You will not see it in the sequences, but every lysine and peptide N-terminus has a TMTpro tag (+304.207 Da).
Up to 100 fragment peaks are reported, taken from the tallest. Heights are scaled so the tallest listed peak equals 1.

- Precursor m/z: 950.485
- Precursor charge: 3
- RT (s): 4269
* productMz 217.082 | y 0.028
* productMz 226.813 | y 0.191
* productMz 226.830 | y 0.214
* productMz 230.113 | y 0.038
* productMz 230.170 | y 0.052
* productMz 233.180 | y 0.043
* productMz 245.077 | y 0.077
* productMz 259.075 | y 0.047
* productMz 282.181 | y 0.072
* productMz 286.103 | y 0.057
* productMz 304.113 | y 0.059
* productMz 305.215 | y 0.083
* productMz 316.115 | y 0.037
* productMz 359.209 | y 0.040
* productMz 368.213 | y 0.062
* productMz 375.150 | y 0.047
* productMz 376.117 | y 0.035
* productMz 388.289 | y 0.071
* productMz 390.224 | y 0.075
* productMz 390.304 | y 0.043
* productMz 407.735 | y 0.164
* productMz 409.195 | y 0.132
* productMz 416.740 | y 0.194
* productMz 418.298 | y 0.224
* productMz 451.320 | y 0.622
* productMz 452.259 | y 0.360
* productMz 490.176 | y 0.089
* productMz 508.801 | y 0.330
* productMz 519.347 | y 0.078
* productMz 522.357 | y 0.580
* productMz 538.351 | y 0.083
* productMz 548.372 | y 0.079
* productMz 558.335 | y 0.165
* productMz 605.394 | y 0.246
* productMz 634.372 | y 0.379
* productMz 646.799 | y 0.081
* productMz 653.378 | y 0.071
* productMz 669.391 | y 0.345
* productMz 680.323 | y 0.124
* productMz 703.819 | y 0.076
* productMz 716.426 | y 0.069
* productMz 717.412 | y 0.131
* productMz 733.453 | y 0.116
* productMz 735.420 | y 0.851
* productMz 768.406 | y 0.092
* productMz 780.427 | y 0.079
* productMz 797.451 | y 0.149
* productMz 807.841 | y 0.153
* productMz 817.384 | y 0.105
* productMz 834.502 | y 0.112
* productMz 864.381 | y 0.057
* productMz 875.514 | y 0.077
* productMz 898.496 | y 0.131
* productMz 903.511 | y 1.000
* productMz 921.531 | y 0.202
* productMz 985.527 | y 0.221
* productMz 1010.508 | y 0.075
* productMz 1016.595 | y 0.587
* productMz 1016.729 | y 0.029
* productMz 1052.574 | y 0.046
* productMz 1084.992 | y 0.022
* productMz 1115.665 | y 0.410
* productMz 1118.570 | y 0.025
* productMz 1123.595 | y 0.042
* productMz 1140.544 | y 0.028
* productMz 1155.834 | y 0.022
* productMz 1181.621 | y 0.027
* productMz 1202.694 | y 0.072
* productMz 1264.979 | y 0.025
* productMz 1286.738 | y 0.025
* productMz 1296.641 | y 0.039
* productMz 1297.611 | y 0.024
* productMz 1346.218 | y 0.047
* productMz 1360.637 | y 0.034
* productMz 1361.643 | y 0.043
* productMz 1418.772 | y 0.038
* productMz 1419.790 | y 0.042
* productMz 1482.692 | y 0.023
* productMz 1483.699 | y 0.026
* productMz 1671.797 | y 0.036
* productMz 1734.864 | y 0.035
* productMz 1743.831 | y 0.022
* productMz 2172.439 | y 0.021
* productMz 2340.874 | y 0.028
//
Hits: {"LTDTPAIVSTDADEMSTQM(+15.99)AK": 0.99}
Mods: oxidation on M19 | Elemental formula: C107[13C]14H203N25[15N]4O44S2 | Theoretical neutral mass: 2848.4331 Da
Ions assigned: 451.320 = y(1) | 522.357 = y(2) | 669.391 = y(3) | 797.451 = y(4) | 898.496 = y(5) | 985.527 = y(6) | 1360.637 = y(9) | 418.298 = b(1) | 519.347 = b(2) | 634.372 = b(3) | 735.420 = b(4) | 903.511 = b(6) | 1016.595 = b(7) | 1115.665 = b(8) | 1202.694 = b(9) | 1418.772 = b(11) | 605.394 = y(3)-CH4SO | 733.453 = y(4)-CH4SO | 780.427 = y(4)-NH3 | 834.502 = y(5)-CH4SO | 921.531 = y(6)-CH4SO | 1052.574 = y(7)-CH4SO | 1181.621 = y(8)-CH4SO | 1296.641 = y(9)-CH4SO | 717.412 = b(4)-H2O | 390.304 = a(1) | 875.514 = a(6) | 217.082 = int(TD) | 230.113 = int(TQ) | 245.077 = int(DE) | 282.181 = int(PAI) | 286.103 = int(STD-H2O) | 304.113 = int(STD) | 316.115 = int(ADE) | 375.150 = int(STDA) | 376.117 = int(DEM) | 305.215 = tag ion | 1361.643 = y(9) isotope

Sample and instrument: Proteins were proteolysed with trypsin. The measurements were made on Orbitrap Fusion Lumos.